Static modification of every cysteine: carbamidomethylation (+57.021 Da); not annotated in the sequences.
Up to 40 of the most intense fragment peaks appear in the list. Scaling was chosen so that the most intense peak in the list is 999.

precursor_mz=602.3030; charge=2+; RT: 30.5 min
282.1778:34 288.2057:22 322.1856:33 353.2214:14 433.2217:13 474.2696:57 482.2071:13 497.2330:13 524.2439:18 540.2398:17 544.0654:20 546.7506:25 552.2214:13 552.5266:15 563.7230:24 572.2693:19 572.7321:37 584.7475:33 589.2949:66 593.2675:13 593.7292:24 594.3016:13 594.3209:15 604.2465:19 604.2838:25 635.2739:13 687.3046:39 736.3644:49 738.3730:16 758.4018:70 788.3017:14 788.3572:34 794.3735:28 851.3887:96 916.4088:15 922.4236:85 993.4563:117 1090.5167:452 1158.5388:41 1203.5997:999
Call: LPAADFN(deam)GELR [0.99]
Modified residues: deamidation on N7
Precursor error: -1.4 ppm
Matched intensity: 77%
Cleavages seen: 8 of 10
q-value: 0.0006
Protein: Alpha2 macroglobulin domain-containing extracellular protein (CCNA_03686, A0A0H3CDR9)
Protein positions: 1029-1039
Stretches of unproven order: G8-E9, L10-R11
Fragment matches:
288.2057 y2
474.2696 y4
589.2949 y5
736.3644 y6
851.3887 y7
922.4236 y8
993.4563 y9
497.2330 y9^2+
1090.5167 y10
282.1778 b3
353.2214 b4
916.4088 b9
572.2693 y5-NH3
1203.5997 p

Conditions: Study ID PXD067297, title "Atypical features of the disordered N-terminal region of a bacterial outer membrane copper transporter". The sample is from Caulobacter vibrioides NA1000. Proteins were digested with trypsin. The instrument in this experiment was timsTOF Pro.